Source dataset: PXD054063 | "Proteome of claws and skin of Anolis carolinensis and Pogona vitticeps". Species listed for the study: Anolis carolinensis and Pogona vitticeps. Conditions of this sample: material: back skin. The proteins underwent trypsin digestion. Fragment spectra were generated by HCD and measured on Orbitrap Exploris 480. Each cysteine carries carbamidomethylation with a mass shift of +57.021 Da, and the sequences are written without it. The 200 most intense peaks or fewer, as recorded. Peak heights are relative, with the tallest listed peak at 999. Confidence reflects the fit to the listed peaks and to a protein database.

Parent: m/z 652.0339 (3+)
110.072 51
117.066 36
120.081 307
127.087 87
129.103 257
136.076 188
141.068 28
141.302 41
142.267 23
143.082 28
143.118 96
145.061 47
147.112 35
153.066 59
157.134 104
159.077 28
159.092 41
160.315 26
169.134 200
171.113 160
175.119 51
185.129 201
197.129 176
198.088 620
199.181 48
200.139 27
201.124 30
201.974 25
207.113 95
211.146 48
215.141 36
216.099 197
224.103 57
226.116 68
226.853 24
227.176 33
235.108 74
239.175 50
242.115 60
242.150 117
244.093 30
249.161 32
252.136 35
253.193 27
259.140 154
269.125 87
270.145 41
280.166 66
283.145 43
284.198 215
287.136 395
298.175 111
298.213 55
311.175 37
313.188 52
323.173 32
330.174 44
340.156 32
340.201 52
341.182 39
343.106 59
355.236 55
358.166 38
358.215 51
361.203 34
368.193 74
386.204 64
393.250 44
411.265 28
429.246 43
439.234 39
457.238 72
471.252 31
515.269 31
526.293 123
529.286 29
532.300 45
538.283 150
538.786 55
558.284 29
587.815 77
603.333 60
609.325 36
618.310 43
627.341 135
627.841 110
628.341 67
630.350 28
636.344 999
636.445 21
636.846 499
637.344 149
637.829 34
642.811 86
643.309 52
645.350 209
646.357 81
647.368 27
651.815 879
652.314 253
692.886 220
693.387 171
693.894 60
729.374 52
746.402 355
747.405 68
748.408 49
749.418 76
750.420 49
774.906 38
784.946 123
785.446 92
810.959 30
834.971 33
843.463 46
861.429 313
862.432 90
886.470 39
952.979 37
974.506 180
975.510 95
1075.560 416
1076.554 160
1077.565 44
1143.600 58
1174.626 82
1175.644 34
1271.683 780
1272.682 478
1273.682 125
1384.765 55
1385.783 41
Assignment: GSAAVALLPVTLDTPMNRK
Confidence: 99%
Alternatives: nothing close
Chemical formula: C85H148N24O26S
Calculated mass: 1953.0717 Da
Precursor error: +4.2 ppm
Matched intensity: 71%
Backbone bonds with an ion: 14 of 18
From protein: Dihydropteridine reductase (QDPR, A0A6J0V1R2)
Protein positions: 171-189
Precursor neutral mass: 1953.080 Da
Ion assignments:
ion	m/z
a2	117.066
y1-H2O	129.103
internal SA-H2O	141.068
internal AA	143.082
internal AV-CO	143.118
b2	145.061
y1	147.112
internal AL-CO	157.134
internal SA	159.077
internal PV-CO	169.134
internal AV	171.113
internal AL	185.129
internal PV	197.129
b3-H2O	198.088
internal LL-CO	199.181
internal VT	201.124
internal LP	211.146
internal TL	215.141
b3	216.099
internal LL	227.176
internal AAV	242.150
a4	259.140
b4-H2O	269.125
internal PVT-H2O	280.166
internal VAL	284.198
b4	287.136
internal PVT	298.175
internal ALL	298.213
internal AAVA	313.188
internal AVAL	355.236
b5-H2O	368.193
b5	386.204
a6	429.246
b6-H2O	439.234
b6	457.238
y9++	538.283
y9++ isotope	538.786
y10++	587.815
y11-H2O++	627.341
y11-H2O++ isotope	627.841
y11-H2O++ 2nd isotope	628.341
y11++	636.344
y11++ isotope	636.846
y11++ 2nd isotope	637.344
y5	645.350
y5 isotope	646.357
y12++	692.886
y12++ isotope	693.387
y12++ 2nd isotope	693.894
y6-NH3	729.374
y6	746.402
y6 isotope	747.405
y6 2nd isotope	748.408
y14++	784.946
y14++ isotope	785.446
y7	861.429
y7 isotope	862.432
y8	974.506
y8 isotope	975.510
y9	1075.560
y9 isotope	1076.554
y9 2nd isotope	1077.565
y10	1174.626
y11	1271.683
y11 isotope	1272.682
y11 2nd isotope	1273.682
y12	1384.765